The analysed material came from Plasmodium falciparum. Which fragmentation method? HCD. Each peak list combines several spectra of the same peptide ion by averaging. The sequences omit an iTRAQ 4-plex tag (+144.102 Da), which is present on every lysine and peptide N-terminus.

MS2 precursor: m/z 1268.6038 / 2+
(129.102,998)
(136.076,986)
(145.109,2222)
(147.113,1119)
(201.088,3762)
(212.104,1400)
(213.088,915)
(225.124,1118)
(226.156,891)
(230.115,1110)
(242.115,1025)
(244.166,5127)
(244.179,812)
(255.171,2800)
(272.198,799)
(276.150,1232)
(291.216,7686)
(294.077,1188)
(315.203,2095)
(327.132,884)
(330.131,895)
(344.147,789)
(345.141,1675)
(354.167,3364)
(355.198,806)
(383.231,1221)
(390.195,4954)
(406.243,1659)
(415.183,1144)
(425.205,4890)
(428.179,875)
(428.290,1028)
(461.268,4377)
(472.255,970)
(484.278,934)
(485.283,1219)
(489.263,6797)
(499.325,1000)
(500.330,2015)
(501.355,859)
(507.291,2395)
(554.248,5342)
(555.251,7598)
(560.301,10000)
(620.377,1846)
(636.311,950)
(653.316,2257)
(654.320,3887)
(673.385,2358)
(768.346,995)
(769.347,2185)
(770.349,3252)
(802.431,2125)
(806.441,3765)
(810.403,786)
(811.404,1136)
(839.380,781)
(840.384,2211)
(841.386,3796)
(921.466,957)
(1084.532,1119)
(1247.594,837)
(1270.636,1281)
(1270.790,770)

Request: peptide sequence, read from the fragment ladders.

Precursor record: m/z 1268.6038 | charge 2+ | neutral mass 2535.193 Da.

y ladder, read from the C-terminal end, beginning with water plus a proton (19.018):
y1 291.216: +272.198 = K(+144.10)
y2 406.243: +115.027 = D
y3 507.291: +101.048 = T
y4 620.377: +113.086 = L/I
y? 806.441: +186.064 = a gap, perhaps W, or A + D, or E + G
y? 921.466: +115.025 = D
y? 1084.532: +163.066 = Y
y? 1247.594: +163.062 = Y
Step from the last y ion to MH+: 1288.61 = a gap, left open

Take a proton (1.007) as the start and read the b series from the N-terminus:
b1 276.150: +275.143 = M with the terminal +144.10
b2 390.195: +114.045 = N
b3 489.263: +99.068 = V
b4 560.301: +71.038 = A
b5 673.385: +113.084 = L/I
b6 802.431: +129.046 = E

Joining the ladders at b 802.431 and y 1247.594: 487.18 = a gap, left open

Reading, N- to C-terminus: MNVALE<gap 487.18>YYD<gap 186.064>LTDK (unresolved stretches are given as masses). I and L are not distinguished.

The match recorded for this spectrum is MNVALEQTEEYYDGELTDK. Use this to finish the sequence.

487.18 = QTEE (calculated 487.191)
186.064 = GE (calculated 186.064)
Peptide mass: 2535.193 Da (calculated).

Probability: 99%
Peaks accounted for:
y1	291.216
y2	406.243
y3	507.291
y4	620.377
y6	806.441
y7	921.466
y8	1084.532
y9	1247.594
b1	276.150
b2	390.195
b3	489.263
b4	560.301
b5	673.385
b6	802.431
a3	461.268
int. DGEL	415.183
immonium Y	136.076
intact tag	145.109